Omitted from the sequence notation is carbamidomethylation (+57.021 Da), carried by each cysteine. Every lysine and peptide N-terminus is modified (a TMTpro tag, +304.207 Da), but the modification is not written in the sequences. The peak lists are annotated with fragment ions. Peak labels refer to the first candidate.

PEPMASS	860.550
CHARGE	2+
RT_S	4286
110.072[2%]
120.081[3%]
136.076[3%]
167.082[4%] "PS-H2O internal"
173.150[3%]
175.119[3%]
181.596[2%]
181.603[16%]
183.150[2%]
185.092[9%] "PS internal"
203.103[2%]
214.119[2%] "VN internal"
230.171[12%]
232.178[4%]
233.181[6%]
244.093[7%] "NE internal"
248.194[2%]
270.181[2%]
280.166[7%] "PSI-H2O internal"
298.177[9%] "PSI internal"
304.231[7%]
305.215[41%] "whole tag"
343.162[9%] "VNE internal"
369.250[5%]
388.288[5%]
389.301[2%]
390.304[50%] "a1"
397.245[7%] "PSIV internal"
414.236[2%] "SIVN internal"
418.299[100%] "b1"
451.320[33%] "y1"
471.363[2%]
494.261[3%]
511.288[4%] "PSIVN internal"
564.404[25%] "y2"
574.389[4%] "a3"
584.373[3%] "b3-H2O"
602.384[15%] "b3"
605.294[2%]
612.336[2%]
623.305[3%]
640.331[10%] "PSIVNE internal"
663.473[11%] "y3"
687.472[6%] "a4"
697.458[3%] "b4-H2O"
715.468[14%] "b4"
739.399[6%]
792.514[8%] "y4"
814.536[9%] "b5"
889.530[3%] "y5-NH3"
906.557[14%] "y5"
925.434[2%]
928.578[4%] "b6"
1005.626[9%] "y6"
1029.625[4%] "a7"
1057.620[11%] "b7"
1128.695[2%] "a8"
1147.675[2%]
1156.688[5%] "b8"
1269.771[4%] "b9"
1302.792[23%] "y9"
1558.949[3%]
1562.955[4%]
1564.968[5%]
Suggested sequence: LPSIVNEVLK (99%)
Theoretical neutral mass: 1719.0792 Da | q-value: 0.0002 | Specificity: one end was not made by the enzyme | Order taken from the database: P2-S3

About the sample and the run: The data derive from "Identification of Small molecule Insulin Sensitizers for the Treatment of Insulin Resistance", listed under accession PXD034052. Sample organism: Mus musculus. Proteins were proteolysed with trypsin. Instrument and fragmentation method: Orbitrap Eclipse, HCD.